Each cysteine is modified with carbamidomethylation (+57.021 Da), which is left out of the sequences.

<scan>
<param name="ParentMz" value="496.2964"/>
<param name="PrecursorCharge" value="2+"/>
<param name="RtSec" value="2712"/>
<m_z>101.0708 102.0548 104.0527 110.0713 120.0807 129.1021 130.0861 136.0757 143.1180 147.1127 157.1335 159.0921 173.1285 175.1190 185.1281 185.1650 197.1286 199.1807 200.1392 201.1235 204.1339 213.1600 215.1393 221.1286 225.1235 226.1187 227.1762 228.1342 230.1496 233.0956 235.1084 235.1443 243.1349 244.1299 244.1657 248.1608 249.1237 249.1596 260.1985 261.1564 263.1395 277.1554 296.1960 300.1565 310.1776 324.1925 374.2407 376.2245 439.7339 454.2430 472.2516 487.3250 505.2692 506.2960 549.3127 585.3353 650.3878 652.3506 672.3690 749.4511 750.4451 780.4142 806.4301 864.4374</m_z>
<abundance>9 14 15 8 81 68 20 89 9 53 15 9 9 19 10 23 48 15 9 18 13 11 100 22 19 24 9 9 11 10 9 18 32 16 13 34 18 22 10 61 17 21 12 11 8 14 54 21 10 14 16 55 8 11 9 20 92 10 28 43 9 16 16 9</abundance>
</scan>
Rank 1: ELVYLLNK
Confidence: 0.99
PTMs: none
Theoretical neutral mass: 990.5750 Da
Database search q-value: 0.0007
Assigned peaks:
a2+	215.1393
y5+	650.3878
imm(Y)	136.0757
y1-H2O+	129.1021
y2+	261.1564
y4+	487.3250
y3+	374.2407
y1+	147.1127
y6+	749.4511
b2+	243.1349
int. LV-CO	185.1650
int. YL-CO	249.1596
int. LVY	376.2245
int. YL	277.1554
y1-NH3+	130.0861
b2-H2O+	225.1235
int. VY-CO	235.1443
int. VY	263.1395
y2-NH3+	244.1299
int. LL-CO	199.1807
b3-H2O+	324.1925
a1+	102.0548
y4++	244.1657
int. LV	213.1600
int. LN	228.1342
int. LL	227.1762
int. LN-CO	200.1392
b4+	505.2692

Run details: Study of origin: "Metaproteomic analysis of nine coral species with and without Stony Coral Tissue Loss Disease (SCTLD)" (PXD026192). The sample: organism: Colpophyllia natans; material: coral nubbin (tissue with skeleton). Protease for the digest: trypsin. Instrument of acquisition: Orbitrap Fusion Lumos.